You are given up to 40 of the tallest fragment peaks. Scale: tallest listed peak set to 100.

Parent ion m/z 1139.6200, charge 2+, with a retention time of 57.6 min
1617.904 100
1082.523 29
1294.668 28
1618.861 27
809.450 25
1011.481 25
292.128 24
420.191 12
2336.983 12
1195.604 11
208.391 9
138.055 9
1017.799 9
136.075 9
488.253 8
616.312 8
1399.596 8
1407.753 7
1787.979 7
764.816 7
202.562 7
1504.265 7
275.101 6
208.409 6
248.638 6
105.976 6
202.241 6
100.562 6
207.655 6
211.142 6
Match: YQQAGLPLIVLAGKEYGAGSSR - very likely
Mods: none | Monoisotopic mass: 2277.2117 Da | Mass error: +6.0 ppm | Matched intensity: 67% | Bond coverage: 9 of 21 | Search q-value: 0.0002
Matched peaks:
1617.904 100 [y16]
1082.523 29 [y11]
1294.668 28 [y13]
1618.861 27 [unassigned]
809.450 25 [y16^2]
1011.481 25 [y10]
292.128 24 [b2]
420.191 12 [b3]
2336.983 12 [unassigned]
1195.604 11 [y12]
208.391 9 [unassigned]
138.055 9 [unassigned]
1017.799 9 [unassigned]
136.075 9 [immonium Y]
488.253 8 [unassigned]
616.312 8 [unassigned]
1399.596 8 [unassigned]
1407.753 7 [y14]
1787.979 7 [y18]
764.816 7 [unassigned]
202.562 7 [unassigned]
1504.265 7 [unassigned]
275.101 6 [b2-17]
208.409 6 [unassigned]
248.638 6 [unassigned]
105.976 6 [unassigned]
202.241 6 [unassigned]
100.562 6 [unassigned]
207.655 6 [unassigned]
211.142 6 [internal LP]

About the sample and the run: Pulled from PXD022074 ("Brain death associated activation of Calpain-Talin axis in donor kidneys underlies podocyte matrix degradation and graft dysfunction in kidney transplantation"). Sample organism: Homo sapiens. Sample details: run type: fraction series; material: kidney cortex biopsy, pooled; fraction: gel slice 08. Digestion protease: trypsin. Acquired on Q Exactive HF.